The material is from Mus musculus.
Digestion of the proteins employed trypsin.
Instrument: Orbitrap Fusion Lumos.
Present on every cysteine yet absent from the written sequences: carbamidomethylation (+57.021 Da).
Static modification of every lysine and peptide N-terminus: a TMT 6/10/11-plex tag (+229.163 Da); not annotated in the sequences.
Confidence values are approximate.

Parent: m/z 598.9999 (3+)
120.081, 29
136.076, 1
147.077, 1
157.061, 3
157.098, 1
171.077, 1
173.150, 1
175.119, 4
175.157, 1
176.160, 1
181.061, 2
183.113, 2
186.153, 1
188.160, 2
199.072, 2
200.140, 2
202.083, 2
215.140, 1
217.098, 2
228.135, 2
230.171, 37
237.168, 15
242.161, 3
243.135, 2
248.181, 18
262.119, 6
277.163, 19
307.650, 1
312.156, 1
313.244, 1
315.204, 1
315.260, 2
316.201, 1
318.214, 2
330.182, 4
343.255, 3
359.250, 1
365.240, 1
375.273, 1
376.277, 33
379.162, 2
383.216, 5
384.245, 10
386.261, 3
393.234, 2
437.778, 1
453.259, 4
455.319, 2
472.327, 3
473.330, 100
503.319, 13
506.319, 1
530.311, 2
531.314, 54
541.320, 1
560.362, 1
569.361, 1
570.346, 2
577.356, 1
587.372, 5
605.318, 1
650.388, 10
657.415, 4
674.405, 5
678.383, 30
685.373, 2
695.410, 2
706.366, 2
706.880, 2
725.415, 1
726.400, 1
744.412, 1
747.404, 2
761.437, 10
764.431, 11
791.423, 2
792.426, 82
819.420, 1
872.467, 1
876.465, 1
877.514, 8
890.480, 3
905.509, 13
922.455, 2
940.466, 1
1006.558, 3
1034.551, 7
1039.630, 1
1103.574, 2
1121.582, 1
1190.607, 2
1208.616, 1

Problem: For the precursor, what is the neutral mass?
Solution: Mass (neutral) 1793.978 Da, computed as (m/z − 1.00728) × 3.

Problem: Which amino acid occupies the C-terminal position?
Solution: K, that is, lysine.

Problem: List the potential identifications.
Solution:
1) PGFFNLESSNPK, firm

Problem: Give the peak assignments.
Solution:
y2: 473.330
b5: 792.426
b3: 531.314
intact tag: 230.171
y1: 376.277
b4: 678.383
imm. F: 120.081
y2++: 237.168
b6: 905.509
a3: 503.319
a5: 764.431
y5: 761.437
b2: 384.245
a4: 650.388
a6: 877.514
b7: 1034.551
int(FN): 262.119
y3: 587.372
y4: 674.405
a7: 1006.558
y6: 890.480
y3-NH3: 570.346
b8-H2O: 1103.574
int(LE): 243.135
int(SN): 202.083
int(NL-CO): 200.140
b9-H2O: 1190.607
y2-H2O: 455.319
int(NL): 228.135
b8: 1121.582
int(LE-CO): 215.140
y3-H2O: 569.361
y5-NH3: 744.412
y6-H2O: 872.467
y1-NH3: 359.250
b9: 1208.616

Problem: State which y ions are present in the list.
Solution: y1, y2, y3, y4, y5 and y6.